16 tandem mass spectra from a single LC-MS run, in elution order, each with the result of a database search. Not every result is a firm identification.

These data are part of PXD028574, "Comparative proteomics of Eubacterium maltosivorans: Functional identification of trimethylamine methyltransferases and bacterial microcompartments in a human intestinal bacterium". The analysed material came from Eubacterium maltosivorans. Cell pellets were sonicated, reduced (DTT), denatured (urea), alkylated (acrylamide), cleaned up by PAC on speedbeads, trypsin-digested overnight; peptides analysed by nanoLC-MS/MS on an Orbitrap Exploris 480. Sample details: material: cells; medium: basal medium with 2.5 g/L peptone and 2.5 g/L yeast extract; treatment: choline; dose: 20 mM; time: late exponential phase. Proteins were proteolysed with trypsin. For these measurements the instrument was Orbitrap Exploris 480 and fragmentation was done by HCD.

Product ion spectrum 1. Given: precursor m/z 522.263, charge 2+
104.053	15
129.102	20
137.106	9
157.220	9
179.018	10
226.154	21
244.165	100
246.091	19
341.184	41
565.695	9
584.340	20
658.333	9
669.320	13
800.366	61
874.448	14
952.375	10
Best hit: MNVDPKDPK (prob. 90%)
Modified residues: none
Chemical formula: C44H74N12O15S
Order not shown by the fragments: M1-N2, V3-D4, P5-D7, P8-K9
Identified fragments: 244.165 y2, 800.366 b7, 341.184 y3-H2O, 226.154 y2-H2O, 129.102 y1-H2O, 584.340 y5, 246.091 b2, 104.053 imm M

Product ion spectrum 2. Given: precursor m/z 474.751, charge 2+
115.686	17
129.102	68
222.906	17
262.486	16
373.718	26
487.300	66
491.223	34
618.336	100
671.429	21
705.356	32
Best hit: KDSVWSAR (prob. 90%)
Modified residues: none
Chemical formula: C41H65N13O13
Order not shown by the fragments: K1-D2, V4-R8
Identified fragments: 618.336 y5, 705.356 y6

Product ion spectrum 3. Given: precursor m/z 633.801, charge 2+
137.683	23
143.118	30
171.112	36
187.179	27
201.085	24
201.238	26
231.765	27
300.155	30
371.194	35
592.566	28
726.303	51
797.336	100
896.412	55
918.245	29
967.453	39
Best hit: VAEAVASGEYDR (prob. 90%)
Modified residues: none
Chemical formula: C53H83N15O21
Order not shown by the fragments: V1-A2, S7-R12
Identified fragments: 797.336 y7, 896.412 y8, 726.303 y6, 967.453 y9, 171.112 b2, 371.194 b4, 300.155 b3, 143.118 a2, 201.085 internal AE

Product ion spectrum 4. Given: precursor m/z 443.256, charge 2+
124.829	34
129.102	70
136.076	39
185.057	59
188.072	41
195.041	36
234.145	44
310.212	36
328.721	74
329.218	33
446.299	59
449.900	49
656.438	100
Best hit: DNPIVLSK (prob. 90%)
Modified residues: none
Chemical formula: C39H68N10O13
Order not shown by the fragments: D1-N2, P3-I4, V5-L6, S7-K8
Identified fragments: 656.438 y6, 328.721 y6^2, 129.102 y1-H2O, 446.299 y4, 234.145 y2, 310.212 internal PIV, 329.218 y3-H2O

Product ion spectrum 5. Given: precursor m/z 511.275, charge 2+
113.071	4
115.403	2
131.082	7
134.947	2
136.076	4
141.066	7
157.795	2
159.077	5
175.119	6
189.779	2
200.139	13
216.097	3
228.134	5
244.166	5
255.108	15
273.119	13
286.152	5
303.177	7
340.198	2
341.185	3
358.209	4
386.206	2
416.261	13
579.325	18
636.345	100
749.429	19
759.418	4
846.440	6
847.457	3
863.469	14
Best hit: GTNLGYIQR (prob. 99%)
Modified residues: none
Chemical formula: C44H72N14O14
Order not shown by the fragments: G1-T2
Identified fragments: 636.345 y5, 749.429 y6, 579.325 y4, 255.108 b3-H2O, 863.469 y7, 416.261 y3, 273.119 b3, 200.139 internal NL-CO, 303.177 y2, 131.082 a2, 141.066 b2-H2O, 175.119 y1, 846.440 y7-NH3, 159.077 b2, 286.152 y2-NH3, 228.134 internal NL, 136.076 imm Y, 358.209 a4, 216.097 internal TN, 386.206 b4

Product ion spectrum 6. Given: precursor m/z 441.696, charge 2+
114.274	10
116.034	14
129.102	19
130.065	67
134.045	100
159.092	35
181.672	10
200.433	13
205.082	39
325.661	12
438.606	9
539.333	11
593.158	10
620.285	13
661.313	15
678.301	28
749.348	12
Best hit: KMMTWAD (prob. 85%)
Modified residues: none
Chemical formula: C38H59N9O11S2
Order not shown by the fragments: K1-W5
Identified fragments: 134.045 y1, 205.082 y2, 159.092 imm W, 678.301 b5, 116.034 y1-H2O, 749.348 b6

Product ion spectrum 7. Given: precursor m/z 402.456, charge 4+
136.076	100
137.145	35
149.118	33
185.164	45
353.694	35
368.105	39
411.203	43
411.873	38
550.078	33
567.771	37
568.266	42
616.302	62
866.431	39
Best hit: YIVPHMKEQNYGK (prob. 90%)
Modified residues: none
Chemical formula: C73H111N19O20S
Order not shown by the fragments: Y1-V3, H5-M6, K7-K13
Identified fragments: 136.076 imm Y, 616.302 y10^2, 411.203 y10^3, 866.431 y7, 567.771 y9^2

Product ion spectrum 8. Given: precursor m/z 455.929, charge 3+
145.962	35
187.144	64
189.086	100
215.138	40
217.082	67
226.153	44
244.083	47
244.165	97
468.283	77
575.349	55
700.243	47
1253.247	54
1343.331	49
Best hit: SETLEAIHKLPK (prob. 90%)
Modified residues: none
Chemical formula: C61H104N16O19
Order not shown by the fragments: S1-E2, T3-L4, E5-L10, P11-K12
Identified fragments: 189.086 a2, 244.165 y2, 468.283 y8^2, 217.082 b2, 187.144 internal TL-CO, 575.349 y10^2, 226.153 y2-H2O, 215.138 internal TL

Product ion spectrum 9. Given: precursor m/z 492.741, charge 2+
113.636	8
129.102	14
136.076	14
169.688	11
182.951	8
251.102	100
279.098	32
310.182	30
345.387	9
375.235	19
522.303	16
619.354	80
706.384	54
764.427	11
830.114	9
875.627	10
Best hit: DYSPFLSR (prob. 98%)
Modified residues: none
Chemical formula: C45H65N11O14
Order not shown by the fragments: D1-Y2, L6-R8
Identified fragments: 251.102 a2, 619.354 y5, 706.384 y6, 279.098 b2, 310.182 y5^2, 375.235 y3, 522.303 y4, 136.076 imm Y

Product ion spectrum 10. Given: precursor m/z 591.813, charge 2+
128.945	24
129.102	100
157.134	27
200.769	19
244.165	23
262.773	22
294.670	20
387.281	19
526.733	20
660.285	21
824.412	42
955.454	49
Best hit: VKMDLFGSTGK (prob. 60%)
Identified fragments: 129.102 y1-H2O, 955.454 y9, 824.412 y8

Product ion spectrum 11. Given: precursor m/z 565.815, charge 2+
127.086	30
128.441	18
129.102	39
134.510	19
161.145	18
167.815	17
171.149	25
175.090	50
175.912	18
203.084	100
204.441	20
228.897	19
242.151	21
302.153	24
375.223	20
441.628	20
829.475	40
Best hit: AMVVNIQKID (prob. 90%)
Modified residues: none
Chemical formula: C49H87N13O15S
Order not shown by the fragments: A1-M2, V4-Q7, K8-D10
Identified fragments: 203.084 b2, 175.090 a2, 829.475 y7, 302.153 b3, 242.151 internal IQ, 375.223 y3

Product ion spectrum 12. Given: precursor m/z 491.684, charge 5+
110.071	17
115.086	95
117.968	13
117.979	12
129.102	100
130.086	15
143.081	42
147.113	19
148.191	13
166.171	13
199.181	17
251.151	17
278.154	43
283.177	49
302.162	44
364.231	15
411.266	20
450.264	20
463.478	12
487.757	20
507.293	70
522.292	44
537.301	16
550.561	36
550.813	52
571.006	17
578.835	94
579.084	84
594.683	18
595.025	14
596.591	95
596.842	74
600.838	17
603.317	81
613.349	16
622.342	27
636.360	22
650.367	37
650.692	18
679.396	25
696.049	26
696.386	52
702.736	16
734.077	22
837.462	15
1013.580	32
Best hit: AALLHIKETEHVVPGKKPVEMK (prob. 90%)
Modified residues: none
Chemical formula: C111H188N30O30S
Order not shown by the fragments: I6-E10, P14-K17, P18-E20
Identified fragments: 129.102 y1-H2O, 115.086 a2, 603.317 y5, 507.293 y9^2, 696.386 y18^3 M+1, 283.177 internal PGK, 302.162 y5^2, 278.154 y2, 143.081 b2, 650.367 y17^3, 1013.580 y9, 622.342 b11^2, 696.049 y18^3, 450.264 y12^3, 147.113 y1, 110.071 imm H, 130.086 y1-NH3

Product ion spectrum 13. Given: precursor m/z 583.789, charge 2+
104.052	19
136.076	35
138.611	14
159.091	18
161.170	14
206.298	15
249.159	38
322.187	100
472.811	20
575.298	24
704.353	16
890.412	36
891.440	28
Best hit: LYWEAVEEK (prob. 99%)
Modified residues: none
Chemical formula: C55H79N11O17
Order not shown by the fragments: L1-Y2, A5-E7, E8-K9
Identified fragments: 249.159 a2, 890.412 y7, 136.076 imm Y, 891.440 b7, 575.298 y5, 159.091 imm W, 704.353 y6

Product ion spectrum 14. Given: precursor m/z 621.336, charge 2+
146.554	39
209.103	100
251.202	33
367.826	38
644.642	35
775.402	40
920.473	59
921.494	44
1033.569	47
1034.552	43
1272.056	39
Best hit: AHIGELTTLMR (prob. 60%)
Identified fragments: 209.103 b2, 920.473 y8, 1033.569 y9

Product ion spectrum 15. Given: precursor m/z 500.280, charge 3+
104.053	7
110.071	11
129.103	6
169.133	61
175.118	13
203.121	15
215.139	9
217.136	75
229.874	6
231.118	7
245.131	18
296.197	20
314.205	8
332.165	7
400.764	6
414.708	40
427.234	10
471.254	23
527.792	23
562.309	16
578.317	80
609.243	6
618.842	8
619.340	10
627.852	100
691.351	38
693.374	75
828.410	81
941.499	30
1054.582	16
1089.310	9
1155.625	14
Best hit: IMVTLLHEMQKR (prob. 99%)
Modified residues: none
Chemical formula: C65H115N19O17S2
Order not shown by the fragments: M9-K11
Identified fragments: 627.852 y10^2, 828.410 y6, 578.317 y9^2, 217.136 a2, 693.374 y11^2, 414.708 y6^2, 691.351 y5, 941.499 y7, 471.254 y7^2, 527.792 y8^2, 296.197 internal VTL-H2O, 245.131 b2, 1054.582 y8, 562.309 y4, 203.121 internal MV-CO, 1155.625 y9, 175.118 y1, 110.071 imm H, 427.234 b4-H2O, 619.340 y10-NH3^2, 215.139 internal TL, 618.842 y10-H2O^2, 314.205 internal VTL, 231.118 internal MV, 104.053 imm M, 332.165 internal MVT

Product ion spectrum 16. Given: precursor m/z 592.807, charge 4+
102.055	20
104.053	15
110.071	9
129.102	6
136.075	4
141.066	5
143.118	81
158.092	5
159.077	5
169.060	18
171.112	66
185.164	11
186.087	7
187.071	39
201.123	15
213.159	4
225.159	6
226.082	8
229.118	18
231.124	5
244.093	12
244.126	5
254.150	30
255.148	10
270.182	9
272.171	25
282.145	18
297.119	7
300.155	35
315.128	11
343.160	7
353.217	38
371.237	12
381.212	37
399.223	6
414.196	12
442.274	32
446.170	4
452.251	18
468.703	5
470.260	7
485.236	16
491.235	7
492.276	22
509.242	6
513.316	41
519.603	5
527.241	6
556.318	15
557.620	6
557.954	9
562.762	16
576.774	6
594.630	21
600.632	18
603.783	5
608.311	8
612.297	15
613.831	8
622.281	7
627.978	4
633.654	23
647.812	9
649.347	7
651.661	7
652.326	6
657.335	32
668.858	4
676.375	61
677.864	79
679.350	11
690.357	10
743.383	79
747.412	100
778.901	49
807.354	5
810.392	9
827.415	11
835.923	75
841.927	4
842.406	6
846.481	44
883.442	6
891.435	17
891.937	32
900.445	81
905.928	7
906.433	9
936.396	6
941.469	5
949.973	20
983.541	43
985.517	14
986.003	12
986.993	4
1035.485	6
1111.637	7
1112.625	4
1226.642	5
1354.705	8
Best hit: EGIVAVENAMGADKHVAYAAVPR (prob. 99%)
Modified residues: none
Chemical formula: C103H166N30O32S
Order not shown by the fragments: E1-G2, P22-R23
Identified fragments: 747.412 y7, 900.445 y17^2, 143.118 internal GI-CO, 743.383 y14^2, 677.864 y13^2, 835.923 y16^2, 171.112 internal GI, 676.375 y6, 778.901 y15^2, 846.481 y8, 983.541 y9, 513.316 y5, 187.071 b2, 381.212 b4-H2O, 300.155 b3, 657.335 y19^3, 442.274 y4, 891.937 y17-NH3^2, 272.171 y2, 633.654 y18^3, 492.276 y9^2, 102.055 a1, 949.973 y18^2, 229.118 internal VE, 169.060 b2-H2O, 600.632 y17^3, 282.145 b3-H2O, 891.435 y17-H2O^2, 104.053 imm M, 556.318 y10^2, 201.123 internal VE-CO, 371.237 y3, 414.196 internal AVEN, 244.093 internal EN, 185.164 internal IV-CO, 315.128 internal ENA, 827.415 y16-NH3^2, 255.148 y2-NH3, 690.357 y20^3, 110.071 imm H, 270.182 internal GIV, 557.954 y16^3 M+1, 226.082 internal EN-H2O, 613.831 y11^2, 297.119 internal ENA-H2O, 186.087 internal NA, 343.160 internal VEN, 470.260 b5, 1111.637 y10, 649.347 y12^2, 399.223 b4, 883.442 b9, 557.620 y16^3, 941.469 y18-NH3^2, 519.603 y15^3, 158.092 y1-NH3, 244.126 internal DK, 159.077 a2, 136.075 imm Y, 446.170 internal ENAM, 668.858 y13-H2O^2, 213.159 internal IV